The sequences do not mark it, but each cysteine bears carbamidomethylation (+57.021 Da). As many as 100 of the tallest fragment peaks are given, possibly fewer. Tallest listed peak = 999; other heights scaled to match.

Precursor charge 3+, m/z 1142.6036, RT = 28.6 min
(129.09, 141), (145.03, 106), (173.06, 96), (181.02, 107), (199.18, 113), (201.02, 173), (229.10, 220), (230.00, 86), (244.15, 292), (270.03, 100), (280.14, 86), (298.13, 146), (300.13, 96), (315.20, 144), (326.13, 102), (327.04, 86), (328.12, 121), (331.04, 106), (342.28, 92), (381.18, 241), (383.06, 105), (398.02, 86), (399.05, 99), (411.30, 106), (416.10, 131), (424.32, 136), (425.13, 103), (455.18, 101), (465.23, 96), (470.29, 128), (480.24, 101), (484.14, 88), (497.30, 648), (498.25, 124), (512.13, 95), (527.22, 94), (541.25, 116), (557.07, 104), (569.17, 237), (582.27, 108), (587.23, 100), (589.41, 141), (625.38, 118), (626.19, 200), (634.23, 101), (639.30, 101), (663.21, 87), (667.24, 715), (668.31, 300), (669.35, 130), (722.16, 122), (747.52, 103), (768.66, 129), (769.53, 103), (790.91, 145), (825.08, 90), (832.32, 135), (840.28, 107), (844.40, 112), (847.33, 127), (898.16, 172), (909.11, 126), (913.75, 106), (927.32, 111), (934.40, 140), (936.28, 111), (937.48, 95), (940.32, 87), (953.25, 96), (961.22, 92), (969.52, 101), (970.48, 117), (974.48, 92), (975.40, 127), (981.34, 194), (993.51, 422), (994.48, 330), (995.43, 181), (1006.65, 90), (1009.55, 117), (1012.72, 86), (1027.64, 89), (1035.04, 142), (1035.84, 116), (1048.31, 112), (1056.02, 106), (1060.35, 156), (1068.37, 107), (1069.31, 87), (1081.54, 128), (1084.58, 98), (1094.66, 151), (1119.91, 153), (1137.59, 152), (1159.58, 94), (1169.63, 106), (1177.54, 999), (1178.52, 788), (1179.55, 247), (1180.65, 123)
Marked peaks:
m/z 129.09: y1-H2O
m/z 145.03: a2
m/z 173.06: b2
m/z 244.15: y2 or b3
m/z 315.20: b4
m/z 416.10: b5
m/z 455.18: b6-H2O or y5-H2O
m/z 497.30: y11 2+
m/z 587.23: b8
m/z 667.24: y7
m/z 668.31: y7 M+1
m/z 747.52: b17 2+
m/z 969.52: b12
m/z 993.51: y11
m/z 994.48: y11 M+1
m/z 1159.58: y13-H2O
m/z 1177.54: y13
m/z 1178.52: y13 M+1
First choice: TAAATGGGGPVEGELKPMLPTVTLPSPGATPPAASPK [fairly confident, 90%]
Mods: none | Calculated mass: 3424.7912 Da | Bond coverage: 9 of 36 | Protein match: Polycomb group protein Psc (Psc, P35820) | Species: Drosophila melanogaster | Measured neutral mass: 3424.789 Da | Residues the ladder does not order: T1-A2, G9-E12, G13-P17, M18-L24, P25-S26, P27-T30, P31-K37

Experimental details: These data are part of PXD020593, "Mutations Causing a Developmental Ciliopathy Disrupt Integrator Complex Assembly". The study covers Drosophila melanogaster and Homo sapiens. The sample: strain: S2. The digesting enzyme was trypsin. What were the spectra measured on? Orbitrap Fusion. Fragment masses are of low resolution, good to about 0.5 m/z.